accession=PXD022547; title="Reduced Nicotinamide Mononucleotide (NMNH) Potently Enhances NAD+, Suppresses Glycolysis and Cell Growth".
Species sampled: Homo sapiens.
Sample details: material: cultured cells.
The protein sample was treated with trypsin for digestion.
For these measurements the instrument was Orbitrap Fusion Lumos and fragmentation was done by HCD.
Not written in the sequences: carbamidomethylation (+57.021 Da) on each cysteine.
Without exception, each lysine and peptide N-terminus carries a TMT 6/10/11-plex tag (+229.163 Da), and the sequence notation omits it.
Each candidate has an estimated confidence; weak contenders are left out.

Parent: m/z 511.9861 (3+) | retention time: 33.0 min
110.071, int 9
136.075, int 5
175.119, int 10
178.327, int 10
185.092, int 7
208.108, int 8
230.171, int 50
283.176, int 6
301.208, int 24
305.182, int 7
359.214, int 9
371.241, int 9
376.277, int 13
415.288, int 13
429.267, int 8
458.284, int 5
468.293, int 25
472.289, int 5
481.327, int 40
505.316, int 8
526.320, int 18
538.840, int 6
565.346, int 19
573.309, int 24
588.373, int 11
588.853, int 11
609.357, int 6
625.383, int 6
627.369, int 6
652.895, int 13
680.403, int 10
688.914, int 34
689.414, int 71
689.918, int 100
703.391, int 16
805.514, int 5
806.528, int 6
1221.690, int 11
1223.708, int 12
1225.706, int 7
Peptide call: EVDVKEK - confident
Mods: only the fixed ones; Formula: C60[13C]12H123N12[15N]3O20; Monoisotopic mass: 1532.9382 Da; Mass error: -1.2 ppm; From protein: Envoplakin (EVPL, Q92817); Taxon: Homo sapiens; Precursor neutral mass: 1532.936 Da; Order not shown by the fragments: V4-K5
Assignments: intact tag (230.171), b1 (359.214), y1 (376.277), b2 (458.284), y4²⁺ (481.327), y2 (505.316), y5²⁺ (538.840), b3 (573.309), y6²⁺ (588.373)